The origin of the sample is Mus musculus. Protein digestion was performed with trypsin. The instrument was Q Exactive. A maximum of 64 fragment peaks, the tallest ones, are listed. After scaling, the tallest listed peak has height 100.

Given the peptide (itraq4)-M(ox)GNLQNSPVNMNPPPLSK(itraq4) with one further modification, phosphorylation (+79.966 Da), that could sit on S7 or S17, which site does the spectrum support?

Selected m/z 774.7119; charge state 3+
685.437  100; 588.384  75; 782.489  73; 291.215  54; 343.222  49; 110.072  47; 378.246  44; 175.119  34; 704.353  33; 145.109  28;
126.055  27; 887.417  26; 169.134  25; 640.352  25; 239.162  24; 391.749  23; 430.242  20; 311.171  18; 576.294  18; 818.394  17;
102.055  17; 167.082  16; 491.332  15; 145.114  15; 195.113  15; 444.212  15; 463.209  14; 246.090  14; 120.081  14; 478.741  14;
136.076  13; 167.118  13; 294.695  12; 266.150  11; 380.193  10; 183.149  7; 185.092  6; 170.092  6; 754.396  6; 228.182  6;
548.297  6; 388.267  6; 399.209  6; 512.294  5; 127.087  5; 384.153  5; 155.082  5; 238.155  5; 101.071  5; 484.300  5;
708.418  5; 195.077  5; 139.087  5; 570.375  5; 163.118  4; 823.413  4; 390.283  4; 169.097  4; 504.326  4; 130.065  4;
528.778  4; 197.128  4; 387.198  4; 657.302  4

S7 is the site: (itraq4)-M(ox)GNLQNS(ph)PVNMNPPPLSK(itraq4). The site that agrees with y4 at 588.384, y5 at 685.437 and y6 at 782.489 is S7 and not S17.

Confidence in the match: near certain
Peak annotations:
ion	m/z
Q immonium	101.071
intact tag	145.109
int(PP-CO)	167.118
int(PV-CO)	169.134
int(PP)	195.113
int(PV)	197.128
int(NM)	246.090
y1	291.215
y4++	294.695
int(PVN)	311.171
y5++	343.222
y2	378.246
y6++	391.749
b3-CH4SO	399.209
b3	463.209
y3	491.332
b4-CH4SO	512.294
a4	548.297
y4-H2O	570.375
b4	576.294
y4	588.384
b5-CH4SO	640.352
y5	685.437
b5	704.353
b6-CH4SO	754.396
y6	782.489
b6	818.394
b7-H3PO4	887.417